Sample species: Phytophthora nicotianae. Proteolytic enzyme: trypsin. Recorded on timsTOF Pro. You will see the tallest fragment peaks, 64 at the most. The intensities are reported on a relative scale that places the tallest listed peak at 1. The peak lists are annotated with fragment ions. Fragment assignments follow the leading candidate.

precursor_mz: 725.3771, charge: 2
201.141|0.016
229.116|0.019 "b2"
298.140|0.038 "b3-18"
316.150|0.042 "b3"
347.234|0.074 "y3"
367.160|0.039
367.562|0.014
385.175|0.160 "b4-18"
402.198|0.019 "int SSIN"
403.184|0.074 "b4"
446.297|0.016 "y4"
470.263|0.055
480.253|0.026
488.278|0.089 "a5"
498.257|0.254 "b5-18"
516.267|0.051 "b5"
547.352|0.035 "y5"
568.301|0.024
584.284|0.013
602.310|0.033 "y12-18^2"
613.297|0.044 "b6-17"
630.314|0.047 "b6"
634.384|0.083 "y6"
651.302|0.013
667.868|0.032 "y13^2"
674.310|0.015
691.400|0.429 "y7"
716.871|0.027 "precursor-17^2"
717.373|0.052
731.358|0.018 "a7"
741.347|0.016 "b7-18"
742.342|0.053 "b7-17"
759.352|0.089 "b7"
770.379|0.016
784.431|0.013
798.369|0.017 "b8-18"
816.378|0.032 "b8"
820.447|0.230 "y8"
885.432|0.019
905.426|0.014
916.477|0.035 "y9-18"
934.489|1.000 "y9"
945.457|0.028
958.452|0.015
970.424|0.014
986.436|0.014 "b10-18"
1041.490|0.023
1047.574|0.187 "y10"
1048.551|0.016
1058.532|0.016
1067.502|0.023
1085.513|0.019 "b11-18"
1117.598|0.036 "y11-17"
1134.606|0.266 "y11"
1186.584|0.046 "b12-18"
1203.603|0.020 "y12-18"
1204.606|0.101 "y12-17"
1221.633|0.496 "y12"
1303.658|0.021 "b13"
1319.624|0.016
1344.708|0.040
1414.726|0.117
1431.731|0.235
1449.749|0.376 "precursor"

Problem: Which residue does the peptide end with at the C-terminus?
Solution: Lysine, K.

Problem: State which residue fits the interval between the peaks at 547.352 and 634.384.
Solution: The gap amounts to 87.032; the matching residue is serine (S) at residue mass 87.032.

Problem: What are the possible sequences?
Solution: DLSSINEGSTVTVK
Certainty: 99%

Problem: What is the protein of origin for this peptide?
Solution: Cytochrome b-c1 complex subunit Rieske, mitochondrial (AM587_10011233, W2M1B7), residues 96 to 109 (not unique: other genes encoding it, 1).